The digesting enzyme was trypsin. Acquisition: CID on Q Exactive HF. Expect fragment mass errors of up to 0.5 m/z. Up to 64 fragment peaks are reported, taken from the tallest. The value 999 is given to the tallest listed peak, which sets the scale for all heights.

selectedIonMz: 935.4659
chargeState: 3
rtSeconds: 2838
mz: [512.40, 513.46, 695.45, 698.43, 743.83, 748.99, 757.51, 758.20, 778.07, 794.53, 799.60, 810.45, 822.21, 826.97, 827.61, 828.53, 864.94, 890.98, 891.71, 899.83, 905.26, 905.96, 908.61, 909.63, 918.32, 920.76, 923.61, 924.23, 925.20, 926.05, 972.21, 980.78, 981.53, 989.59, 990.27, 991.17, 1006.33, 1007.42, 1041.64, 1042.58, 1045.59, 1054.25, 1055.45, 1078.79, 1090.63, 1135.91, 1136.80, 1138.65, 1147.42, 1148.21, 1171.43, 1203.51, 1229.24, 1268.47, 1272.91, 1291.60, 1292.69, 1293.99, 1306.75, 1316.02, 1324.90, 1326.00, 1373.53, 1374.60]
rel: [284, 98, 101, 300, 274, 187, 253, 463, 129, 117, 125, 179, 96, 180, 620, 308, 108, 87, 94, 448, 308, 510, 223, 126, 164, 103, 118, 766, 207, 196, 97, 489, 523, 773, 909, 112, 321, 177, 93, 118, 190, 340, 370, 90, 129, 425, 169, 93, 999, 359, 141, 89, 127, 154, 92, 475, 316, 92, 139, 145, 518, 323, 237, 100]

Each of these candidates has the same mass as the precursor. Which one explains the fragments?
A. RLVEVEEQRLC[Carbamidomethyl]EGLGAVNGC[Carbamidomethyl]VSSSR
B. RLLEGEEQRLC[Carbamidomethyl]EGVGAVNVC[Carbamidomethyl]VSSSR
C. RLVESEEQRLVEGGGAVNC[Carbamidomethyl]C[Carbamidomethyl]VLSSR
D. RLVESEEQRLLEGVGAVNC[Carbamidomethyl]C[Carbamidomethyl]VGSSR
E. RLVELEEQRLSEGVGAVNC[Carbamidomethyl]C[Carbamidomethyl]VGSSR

B
How many b and y ions does each candidate match? 8 for A, 21 for B, 7 for C, 6 for D and 4 for E.

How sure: very high
Matched peaks:
m/z 512.40: b4
m/z 513.46: b4 isotope
m/z 695.45: y6
m/z 698.43: b6
m/z 757.51: b12++ or b20+++
m/z 794.53: y7
m/z 810.45: b7-NH3
m/z 827.61: b7
m/z 828.53: b7 isotope
m/z 899.83: b16++
m/z 908.61: y8
m/z 909.63: y8 isotope
m/z 989.59: y18++
m/z 1006.33: b18++
m/z 1054.25: y19++
m/z 1055.45: b19++
m/z 1078.79: y10
m/z 1135.91: b20++
m/z 1147.42: y21++
m/z 1268.47: y23++
m/z 1291.60: y13
m/z 1292.69: y13 isotope
m/z 1306.75: b24-H2O++
m/z 1316.02: b24++ or y24-H2O++
m/z 1324.90: y24++